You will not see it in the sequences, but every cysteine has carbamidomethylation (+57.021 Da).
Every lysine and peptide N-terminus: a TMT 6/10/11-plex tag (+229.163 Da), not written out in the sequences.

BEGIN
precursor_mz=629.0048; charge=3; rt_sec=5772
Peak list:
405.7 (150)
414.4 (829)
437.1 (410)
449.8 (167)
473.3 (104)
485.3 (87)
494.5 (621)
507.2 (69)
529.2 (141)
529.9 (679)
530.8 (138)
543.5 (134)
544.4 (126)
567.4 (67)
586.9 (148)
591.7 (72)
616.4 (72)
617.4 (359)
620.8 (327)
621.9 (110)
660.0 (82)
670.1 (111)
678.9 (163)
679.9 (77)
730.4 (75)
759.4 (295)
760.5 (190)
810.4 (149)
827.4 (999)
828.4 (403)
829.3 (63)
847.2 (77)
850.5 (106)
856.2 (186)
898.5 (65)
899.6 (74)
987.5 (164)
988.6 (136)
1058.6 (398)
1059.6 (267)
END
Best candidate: LTVTDLDAPNSPAWR - 99%
Formula: C81[13C]4H134N21[15N]O26
Calculated monoisotopic mass: 1883.9944 Da
Precursor mass error: -1.0 ppm
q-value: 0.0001
Source protein: Cadherin-3 (CDH3, P22223)
Position in protein: 349-363
Protein's organism: Homo sapiens
Labelled peaks:
- y7-NH3 2+ or y7-H2O 2+, 405.7
- y7 2+, 414.4
- y8 2+, 449.8
- b7-H2O 2+, 485.3
- b7 2+, 494.5
- y9 2+, 507.2
- y4, 529.2
- b8 2+, 529.9
- b3, 543.5
- y5, 616.4
- b11-H2O 2+, 670.1
- b11 2+, 678.9
- y6, 730.4
- b5, 759.4
- y7-NH3, 810.4
- y7, 827.4
- y7 iso1, 828.4
- b14-H2O 2+, 847.2
- b14 2+, 856.2
- y8, 898.5
- b7, 987.5
- b8, 1058.6
- b8 iso1, 1059.6

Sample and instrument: Sample: Homo sapiens. Conditions of this sample: fraction: 5. Digestion of the proteins employed trypsin. Fragmentation by CID; spectra measured on Orbitrap Fusion Lumos. Expect fragment mass errors of up to 0.5 m/z.